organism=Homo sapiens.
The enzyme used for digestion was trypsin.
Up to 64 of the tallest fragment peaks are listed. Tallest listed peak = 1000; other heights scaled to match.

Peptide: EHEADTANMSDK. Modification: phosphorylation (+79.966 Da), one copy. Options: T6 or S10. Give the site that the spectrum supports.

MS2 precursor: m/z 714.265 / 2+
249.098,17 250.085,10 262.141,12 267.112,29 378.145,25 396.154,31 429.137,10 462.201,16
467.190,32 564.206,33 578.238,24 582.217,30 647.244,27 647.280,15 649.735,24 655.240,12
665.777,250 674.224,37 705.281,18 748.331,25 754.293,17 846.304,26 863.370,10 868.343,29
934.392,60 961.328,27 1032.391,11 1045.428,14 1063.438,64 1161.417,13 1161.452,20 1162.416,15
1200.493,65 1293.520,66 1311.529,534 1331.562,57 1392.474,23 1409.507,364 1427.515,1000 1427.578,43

It is S10, and not T6, that fits y5 at 674.224, b7 at 754.293 and b8 at 868.343. Localized to S10: EHEADTANMS[Phospho]DK.

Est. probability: 0.99
Annotation: y2 262.141; y3 429.137; y5 674.224; y7 846.304; y8 961.328; y9 1032.391; y10 1161.417; y11²⁺ 649.735; b2 267.112; b3 396.154; b4 467.190; b5 582.217; b7 754.293; b8 868.343; y4-H3PO4 462.201; y6-H3PO4 647.280; y7-H3PO4 748.331; y8-H3PO4 863.370; y9-H3PO4 934.392; y10-H3PO4 1063.438; y11-H3PO4 1200.493; b2-H2O 249.098; b3-H2O 378.145; b5-H2O 564.206; p 1427.515; y10 isotope 1162.416